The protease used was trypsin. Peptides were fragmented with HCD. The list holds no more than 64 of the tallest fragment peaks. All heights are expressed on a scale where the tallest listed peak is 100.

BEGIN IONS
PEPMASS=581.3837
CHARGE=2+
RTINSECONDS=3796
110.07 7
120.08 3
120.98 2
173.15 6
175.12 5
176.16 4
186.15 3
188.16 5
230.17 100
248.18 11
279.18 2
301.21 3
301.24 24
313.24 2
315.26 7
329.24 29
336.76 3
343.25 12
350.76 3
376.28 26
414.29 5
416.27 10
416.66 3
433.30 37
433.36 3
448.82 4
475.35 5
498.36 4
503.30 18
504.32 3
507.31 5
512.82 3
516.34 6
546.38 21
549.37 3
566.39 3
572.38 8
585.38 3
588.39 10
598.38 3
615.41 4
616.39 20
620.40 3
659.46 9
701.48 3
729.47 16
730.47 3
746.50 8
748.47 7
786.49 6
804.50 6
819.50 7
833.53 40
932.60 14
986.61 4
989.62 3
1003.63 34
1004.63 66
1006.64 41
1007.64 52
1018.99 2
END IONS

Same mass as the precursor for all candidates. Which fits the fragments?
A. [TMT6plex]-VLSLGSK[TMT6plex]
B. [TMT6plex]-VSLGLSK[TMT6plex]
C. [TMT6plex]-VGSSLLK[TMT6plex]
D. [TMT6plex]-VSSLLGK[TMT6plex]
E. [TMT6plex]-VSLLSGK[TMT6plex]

Selected: D, [TMT6plex]-VSSLLGK[TMT6plex]. b and y ions matched: 4 for A, 6 for B, 4 for C, 12 for D and 8 for E.

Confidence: highly likely
Next best: [TMT6plex]-VSSILGK[TMT6plex] (less likely)
Assigned peaks for the leading candidate: 376.28: y1, 433.30: y2, 546.38: y3, 659.46: y4, 746.50: y5, 833.53: y6, 329.24: b1, 416.27: b2, 503.30: b3, 616.39: b4, 729.47: b5, 786.49: b6, 598.38: b4-H2O, 301.24: a1, 588.39: a4, 701.48: a5, 572.38: parent-H2O++, 230.17: cleaved tag